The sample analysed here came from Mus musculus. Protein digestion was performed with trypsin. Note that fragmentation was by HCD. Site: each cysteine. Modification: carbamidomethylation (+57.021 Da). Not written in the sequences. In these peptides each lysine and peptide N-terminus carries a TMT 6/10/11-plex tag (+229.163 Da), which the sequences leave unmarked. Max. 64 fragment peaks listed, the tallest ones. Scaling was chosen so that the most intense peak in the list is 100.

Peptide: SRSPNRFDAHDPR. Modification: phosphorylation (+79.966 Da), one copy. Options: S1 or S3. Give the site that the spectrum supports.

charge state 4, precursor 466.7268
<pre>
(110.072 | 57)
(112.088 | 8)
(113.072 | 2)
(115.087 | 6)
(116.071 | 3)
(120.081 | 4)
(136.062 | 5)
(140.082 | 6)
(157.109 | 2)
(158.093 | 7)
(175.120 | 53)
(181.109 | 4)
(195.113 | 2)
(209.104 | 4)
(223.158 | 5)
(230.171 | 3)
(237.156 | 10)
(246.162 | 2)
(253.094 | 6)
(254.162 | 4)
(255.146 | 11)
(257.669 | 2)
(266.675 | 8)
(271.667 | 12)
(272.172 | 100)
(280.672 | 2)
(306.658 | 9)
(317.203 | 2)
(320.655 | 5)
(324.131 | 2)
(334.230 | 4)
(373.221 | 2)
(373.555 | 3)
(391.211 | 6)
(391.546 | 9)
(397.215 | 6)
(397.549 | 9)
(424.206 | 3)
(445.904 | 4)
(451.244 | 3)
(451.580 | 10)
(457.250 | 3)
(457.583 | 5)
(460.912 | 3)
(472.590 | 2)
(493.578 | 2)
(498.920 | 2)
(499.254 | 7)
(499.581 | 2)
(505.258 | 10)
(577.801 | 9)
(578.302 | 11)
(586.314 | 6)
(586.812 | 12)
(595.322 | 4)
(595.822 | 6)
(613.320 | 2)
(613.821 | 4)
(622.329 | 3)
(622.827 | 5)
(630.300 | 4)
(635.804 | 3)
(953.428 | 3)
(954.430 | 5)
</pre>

S3 accounts for b2++ at 237.156 and b1+ at 317.203, which S1 cannot do. Modified at S3: SRS[Phospho]PNRFDAHDPR.

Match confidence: 98%
Annotation:
mz,ion
272.172,y2+
110.072,imm. H
175.120,y1+
271.667,b3-H3PO4++
255.146,y2-NH3+
237.156,b2++
112.088,imm. R-NH3
158.093,y1-NH3+
253.094,HD internal
586.314,b8-H3PO4++
320.655,b3++
181.109,AH-CO internal
254.162,y2-H2O+
120.081,imm. F
630.300,PNRFD internal
209.104,AH internal
230.171,intact tag
317.203,b1+
157.109,y1-H2O+
324.131,DAH internal